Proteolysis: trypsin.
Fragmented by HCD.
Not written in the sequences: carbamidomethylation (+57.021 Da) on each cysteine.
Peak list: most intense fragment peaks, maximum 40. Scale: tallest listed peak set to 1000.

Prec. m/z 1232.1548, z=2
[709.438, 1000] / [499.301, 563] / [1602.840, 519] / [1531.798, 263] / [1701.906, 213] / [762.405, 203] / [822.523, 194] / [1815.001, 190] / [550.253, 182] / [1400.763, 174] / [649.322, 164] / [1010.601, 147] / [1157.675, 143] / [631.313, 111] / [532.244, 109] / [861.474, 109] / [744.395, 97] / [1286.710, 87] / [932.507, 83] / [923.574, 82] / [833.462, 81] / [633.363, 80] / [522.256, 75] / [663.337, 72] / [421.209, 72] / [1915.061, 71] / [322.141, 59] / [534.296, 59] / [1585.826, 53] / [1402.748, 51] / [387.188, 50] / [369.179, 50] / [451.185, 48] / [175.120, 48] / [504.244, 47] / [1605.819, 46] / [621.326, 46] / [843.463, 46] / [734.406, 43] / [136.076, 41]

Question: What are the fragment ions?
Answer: 175.120 y_1 +R; 499.301 y_4 +PNL; 709.438 y_6 +PL; 822.523 y_7 +L; 923.574 y_8 +T; 1010.601 y_9 +S; 1157.675 y_10 +F; 1286.710 y_11 +E; 1400.763 y_12 +N; 1531.798 y_13 +M; 1602.840 y_14 +A; 1701.906 y_15 +V; 1815.001 y_16 +L; 387.188 b_4; 550.253 b_5 +Y; 649.322 b_6 +V; 762.405 b_7 +L; 861.474 b_8 +V; 932.507 b_9 +A; 369.179 b_4-18; 532.244 b_5-18; 631.313 b_6-18; 744.395 b_7-18; 843.463 b_8-18; 522.256 a_5; 621.326 a_6; 734.406 a_7; 322.141 internal-TGY; 421.209 internal-VTGY; 136.076 Y immonium

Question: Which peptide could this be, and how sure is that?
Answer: EVTGYVLVAMNEFSTLPLPNLR, 99%

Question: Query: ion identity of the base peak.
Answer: Ion: y_6. m/z: 709.438. Corresponds to the last 6 residues (PLPNLR), charge 1+.

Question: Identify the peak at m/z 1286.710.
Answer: m/z 1286.710 is labelled y_11, which refers to the last 11 residues (EFSTLPLPNLR), charge 1+.